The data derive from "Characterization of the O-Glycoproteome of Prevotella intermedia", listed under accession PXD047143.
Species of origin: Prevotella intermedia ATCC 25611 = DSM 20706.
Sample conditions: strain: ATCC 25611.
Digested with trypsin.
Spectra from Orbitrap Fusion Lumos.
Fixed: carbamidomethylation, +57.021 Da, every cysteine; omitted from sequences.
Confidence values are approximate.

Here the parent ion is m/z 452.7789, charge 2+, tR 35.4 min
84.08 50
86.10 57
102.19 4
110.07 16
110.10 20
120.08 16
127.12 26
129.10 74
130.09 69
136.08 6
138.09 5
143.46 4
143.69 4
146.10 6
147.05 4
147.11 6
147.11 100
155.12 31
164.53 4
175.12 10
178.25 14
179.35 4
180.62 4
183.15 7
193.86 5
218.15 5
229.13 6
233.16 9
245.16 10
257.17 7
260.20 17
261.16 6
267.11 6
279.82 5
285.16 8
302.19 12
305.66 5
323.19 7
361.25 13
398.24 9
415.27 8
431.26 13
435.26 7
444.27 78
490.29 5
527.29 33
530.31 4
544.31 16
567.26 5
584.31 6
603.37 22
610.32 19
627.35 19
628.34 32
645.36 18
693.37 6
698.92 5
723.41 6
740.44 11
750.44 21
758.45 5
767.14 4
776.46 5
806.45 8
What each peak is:
ion	m/z
y1+	147.11
parent-NH3++	444.27
y1-H2O+	129.10
y1-NH3+	130.09
imm L/I	86.10
imm K-NH3	84.08
b4-NH3+	527.29
b5-NH3+	628.34
b1+	155.12
a1+	127.12
y5+	603.37
y6+	750.44
b5-H2O+	627.35
b5+	645.36
y2+	260.20
imm F	120.08
b4+	544.31
y3+	361.25
b2+	302.19
b6-H2O+	740.44
b3-NH3+	398.24
FI-CO internal	233.16
b2-NH3+	285.16
b3+	415.27
FI internal	261.16
y4+	490.29
b6+	758.45
Ranked matches: {"(+26.02)-KFIETLK": "fairly confident", "(+26.02)-KFLETLK": "doubtful"}
PTMs: an acetaldehyde adduct on the N-terminus
Bond coverage: 6 of 6
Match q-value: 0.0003
Measured neutral mass: 903.543 Da
Order not shown by the fragments: none